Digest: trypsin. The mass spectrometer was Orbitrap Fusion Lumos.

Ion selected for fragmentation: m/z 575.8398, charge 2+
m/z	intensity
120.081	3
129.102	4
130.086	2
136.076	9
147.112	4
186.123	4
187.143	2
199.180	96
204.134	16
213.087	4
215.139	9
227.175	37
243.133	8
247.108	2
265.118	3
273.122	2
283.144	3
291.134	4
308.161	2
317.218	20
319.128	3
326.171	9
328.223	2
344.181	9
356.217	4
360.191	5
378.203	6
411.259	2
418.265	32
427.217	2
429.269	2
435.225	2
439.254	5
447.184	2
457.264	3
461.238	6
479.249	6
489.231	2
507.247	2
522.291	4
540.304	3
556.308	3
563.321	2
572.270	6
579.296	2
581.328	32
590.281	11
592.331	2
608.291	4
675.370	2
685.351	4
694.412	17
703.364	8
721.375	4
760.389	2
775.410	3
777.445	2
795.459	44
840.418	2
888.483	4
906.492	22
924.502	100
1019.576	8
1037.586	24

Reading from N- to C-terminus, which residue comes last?
K (lysine).

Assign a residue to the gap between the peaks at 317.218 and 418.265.
Taking the difference yields 101.047, in agreement with threonine (T), residue mass 101.048.

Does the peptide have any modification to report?
None to report.

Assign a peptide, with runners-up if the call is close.
ILETLYTLGK
Probability correct: 0.99

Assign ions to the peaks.
- y1, 147.112
- y2, 204.134
- y3, 317.218
- y4, 418.265
- y5, 581.328
- y6, 694.412
- y7, 795.459
- y8, 924.502
- y9, 1037.586
- b2, 227.175
- b3, 356.217
- b4, 457.264
- y1-H2O, 129.102
- y1-NH3, 130.086
- y2-H2O, 186.123
- y5-H2O, 563.321
- y7-H2O, 777.445
- y8-H2O, 906.492
- y9-H2O, 1019.576
- b4-H2O, 439.254
- a2, 199.180
- a3, 328.223
- a4, 429.269
- internal-TL-CO, 187.143
- internal-TL, 215.139
- internal-LE, 243.133
- internal-YT-H2O, 247.108
- internal-YT, 265.118
- internal-LET-H2O, 326.171
- internal-LET, 344.181
- internal-TLY-H2O, 360.191
- internal-TLY, 378.203
- internal-YTLG, 435.225
- internal-TLYT, 479.249
- internal-ETLY, 507.247
- immonium Y, 136.076